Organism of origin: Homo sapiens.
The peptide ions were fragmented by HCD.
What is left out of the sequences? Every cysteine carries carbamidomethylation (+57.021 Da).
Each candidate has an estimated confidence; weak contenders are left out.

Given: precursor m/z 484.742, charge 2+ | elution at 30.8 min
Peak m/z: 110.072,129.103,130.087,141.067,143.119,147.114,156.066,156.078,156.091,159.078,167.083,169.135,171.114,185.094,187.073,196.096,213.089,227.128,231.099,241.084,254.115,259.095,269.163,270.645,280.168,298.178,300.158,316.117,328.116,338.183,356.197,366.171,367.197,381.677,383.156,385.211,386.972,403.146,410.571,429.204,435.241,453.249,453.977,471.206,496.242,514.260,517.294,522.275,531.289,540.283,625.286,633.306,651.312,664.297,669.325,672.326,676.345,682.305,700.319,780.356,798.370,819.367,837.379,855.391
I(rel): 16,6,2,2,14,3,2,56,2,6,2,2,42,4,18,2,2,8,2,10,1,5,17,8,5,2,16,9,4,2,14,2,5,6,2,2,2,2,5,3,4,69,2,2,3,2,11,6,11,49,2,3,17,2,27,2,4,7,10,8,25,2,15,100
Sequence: LGEESPSLH - 99%
Theoretical neutral mass: 967.4611 Da; Intensity explained: 86%; Protein: tRNA-dihydrouridine(20) synthase [NAD(P)+]-like (DUS2, Q9NX74); Neutral mass: 967.469 Da; Order not shown by the fragments: none
Fragment annotation: 110.07 = imm(H) | 143.12 = a2 | 156.08 = y1 | 159.08 = internal-GE-CO | 167.08 = internal-SP-H2O | 171.11 = b2 | 185.09 = internal-SP | 187.07 = internal-GE | 227.13 = y4^2 | 231.10 = internal-EE-CO | 241.08 = internal-EE-H2O | 259.10 = internal-EE | 269.16 = y2 | 270.65 = y5^2 | 280.17 = internal-PSL-H2O | 298.18 = internal-PSL | 300.16 = b3 | 316.12 = internal-GEE | 338.18 = y3-H2O | 356.20 = y3 | 385.21 = internal-SPSL | 429.20 = b4 | 435.24 = y4-H2O | 453.25 = y4 | 522.28 = y5-H2O | 540.28 = y5 | 651.31 = y6-H2O | 669.33 = y6 | 672.33 = a7 | 682.31 = b7-H2O | 700.32 = b7 | 780.36 = y7-H2O | 798.37 = y7 | 837.38 = y8-H2O | 855.39 = y8